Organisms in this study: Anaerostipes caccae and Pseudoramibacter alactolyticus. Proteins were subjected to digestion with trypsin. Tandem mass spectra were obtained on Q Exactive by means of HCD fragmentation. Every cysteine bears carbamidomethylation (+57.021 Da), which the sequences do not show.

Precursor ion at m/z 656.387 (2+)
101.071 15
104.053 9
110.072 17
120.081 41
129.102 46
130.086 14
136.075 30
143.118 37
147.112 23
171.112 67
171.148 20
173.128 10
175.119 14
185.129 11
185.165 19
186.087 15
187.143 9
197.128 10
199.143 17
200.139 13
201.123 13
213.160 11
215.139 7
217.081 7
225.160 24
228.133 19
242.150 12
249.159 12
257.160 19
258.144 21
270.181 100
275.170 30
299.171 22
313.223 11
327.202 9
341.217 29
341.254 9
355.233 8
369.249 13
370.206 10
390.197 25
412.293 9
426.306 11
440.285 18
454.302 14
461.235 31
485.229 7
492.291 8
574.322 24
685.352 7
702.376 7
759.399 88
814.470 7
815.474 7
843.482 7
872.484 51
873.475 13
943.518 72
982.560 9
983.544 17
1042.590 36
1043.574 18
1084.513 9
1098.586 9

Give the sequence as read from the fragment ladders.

The precursor appears at m/z 656.387 with charge 2+; its neutral mass is 1310.759 Da.

With water plus a proton (19.018) as the starting point, the y ladder from the C-terminus reads:
y1 147.112: +128.094 = K
y2 275.170: +128.058 = Q
y3 390.197: +115.027 = D
y4 461.235: +71.038 = A
y5 574.322: +113.087 = L/I
y6 702.376: +128.054 = Q
y7 759.399: +57.023 = G
y8 872.484: +113.085 = L/I
y9 943.518: +71.034 = A
y10 1042.590: +99.072 = V
MH+ exceeds the last y ion by 269.18, corresponding to a gap that may be L/I + R (this step gives no order)

b series, read from the N-terminus, beginning at a proton (1.007):
b2 171.112: +170.105 = a gap that may be A + V, or G + L/I (this step gives no order)
b3 270.181: +99.069 = V
b4 369.249: +99.068 = V
b5 440.285: +71.036 = A

The steps fix <170.105>VVALGQLADQK, where a mass stands for residues that they leave open. Mass does not tell L from I, so L stands for either.

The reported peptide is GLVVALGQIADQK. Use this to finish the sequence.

170.105 Da is GL, whose residues add up to 170.106.
Its calculated mass is 1310.756 Da, and the precursor gives 1310.759.

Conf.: confident, 99%
Peak identities:
ion	m/z
b3	270.181
y7	759.399
y9	943.518
b2	171.112
y8	872.484
y1-18	129.102
a2	143.118
y10	1042.590
y4	461.235
y2	275.170
int. VALG	341.217
y3	390.197
y5	574.322
y1	147.112
int. LGQ	299.171
y2-17	258.144
int. VV-28	171.148
y2-18	257.160
int. LV-28	185.165
b5	440.285
int. VV	199.143
Q immonium	101.071
int. GQ	186.087
y1-17	130.086
b4	369.249
int. QI	242.150
int. AL	185.129
int. LV	213.160
int. ALGQ	370.206
a4	341.254
a5	412.293
y6-17	685.352
y6	702.376